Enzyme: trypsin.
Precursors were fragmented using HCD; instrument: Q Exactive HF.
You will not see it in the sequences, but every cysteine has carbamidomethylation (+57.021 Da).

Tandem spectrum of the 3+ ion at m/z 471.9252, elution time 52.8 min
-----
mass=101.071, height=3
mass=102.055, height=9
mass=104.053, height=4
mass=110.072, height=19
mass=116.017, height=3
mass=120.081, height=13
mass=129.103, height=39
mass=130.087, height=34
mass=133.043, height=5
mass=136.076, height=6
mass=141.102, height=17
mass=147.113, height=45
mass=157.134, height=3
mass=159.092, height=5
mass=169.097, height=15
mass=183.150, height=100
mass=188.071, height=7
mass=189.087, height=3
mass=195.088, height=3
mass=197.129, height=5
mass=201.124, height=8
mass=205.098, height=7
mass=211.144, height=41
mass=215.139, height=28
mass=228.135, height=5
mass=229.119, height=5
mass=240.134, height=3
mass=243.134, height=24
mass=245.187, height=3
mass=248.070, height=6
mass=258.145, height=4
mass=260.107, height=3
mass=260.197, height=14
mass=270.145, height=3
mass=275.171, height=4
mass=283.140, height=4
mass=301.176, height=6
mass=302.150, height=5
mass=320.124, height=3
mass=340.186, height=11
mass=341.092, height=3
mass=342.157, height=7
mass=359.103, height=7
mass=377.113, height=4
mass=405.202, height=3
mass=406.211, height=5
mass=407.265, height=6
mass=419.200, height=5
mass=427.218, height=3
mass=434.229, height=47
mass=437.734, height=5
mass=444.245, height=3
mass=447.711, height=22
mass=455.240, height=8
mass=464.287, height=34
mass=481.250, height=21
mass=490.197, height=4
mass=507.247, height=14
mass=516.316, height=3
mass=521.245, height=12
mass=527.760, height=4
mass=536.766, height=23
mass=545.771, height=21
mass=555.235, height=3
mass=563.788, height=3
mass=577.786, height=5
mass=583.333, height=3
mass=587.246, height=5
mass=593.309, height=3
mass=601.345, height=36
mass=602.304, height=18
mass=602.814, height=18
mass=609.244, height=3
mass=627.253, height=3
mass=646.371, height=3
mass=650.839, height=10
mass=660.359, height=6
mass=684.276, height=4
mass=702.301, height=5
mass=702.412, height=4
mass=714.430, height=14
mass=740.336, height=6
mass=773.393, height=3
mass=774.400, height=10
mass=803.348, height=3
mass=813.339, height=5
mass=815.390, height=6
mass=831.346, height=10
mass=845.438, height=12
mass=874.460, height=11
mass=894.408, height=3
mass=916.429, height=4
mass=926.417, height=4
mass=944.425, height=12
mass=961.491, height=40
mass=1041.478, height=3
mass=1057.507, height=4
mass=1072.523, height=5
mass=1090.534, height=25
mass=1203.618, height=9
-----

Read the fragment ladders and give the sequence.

Precursor m/z 471.9252 at 3+ works out to 1412.754 Da neutral mass.

The y series is read from the C-terminus and starts from water plus a proton (19.018):
y1 147.113: +128.095 = K
y2 260.197: +113.084 = L/I
y3 407.265: +147.068 = F
y4 464.287: +57.022 = G
y5 601.345: +137.058 = H
y6 714.430: +113.085 = L/I
y7 874.460: +160.030 = C(+57.02)
y8 961.491: +87.031 = S
y9 1090.534: +129.043 = E
y10 1203.618: +113.084 = L/I
MH+ exceeds the last y ion by 210.14, corresponding to a gap that may be L/I + P (this step gives no order)

What the steps support is {210.14}LESCLHGFLK; they leave the rest open. Any L could be I.

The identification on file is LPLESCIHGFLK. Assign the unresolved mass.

LP accounts for the 210.14 gap (calc. 210.137).
The peptide's calculated mass is 1412.749 Da.

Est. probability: 0.99
Ions assigned:
m/z 102.055: imm(E)
m/z 110.072: imm(H)
m/z 120.081: imm(F)
m/z 129.103: y1-H2O
m/z 130.087: y1-NH3
m/z 133.043: imm(C(cam))
m/z 147.113: y1
m/z 183.150: a2
m/z 195.088: internal-HG
m/z 205.098: internal-GF
m/z 211.144: b2
m/z 215.139: internal-LE-CO
m/z 243.134: internal-LE
m/z 248.070: internal-SC
m/z 260.197: y2
m/z 301.176: y5^2
m/z 340.186: internal-PLE
m/z 342.157: internal-HGF
m/z 359.103: internal-ESC-H2O
m/z 377.113: internal-ESC
m/z 407.265: y3
m/z 427.218: internal-PLES
m/z 434.229: y11^3
m/z 437.734: y7^2
m/z 455.240: internal-IHGF
m/z 464.287: y4
m/z 481.250: y8^2
m/z 490.197: internal-LESC
m/z 536.766: y9-H2O^2
m/z 545.771: y9^2
m/z 577.786: b10^2
m/z 587.246: internal-PLESC
m/z 593.309: y10-H2O^2
m/z 601.345: y5
m/z 650.839: y11^2
m/z 714.430: y6
m/z 874.460: y7
m/z 961.491: y8
m/z 1072.523: y9-H2O
m/z 1090.534: y9
m/z 1203.618: y10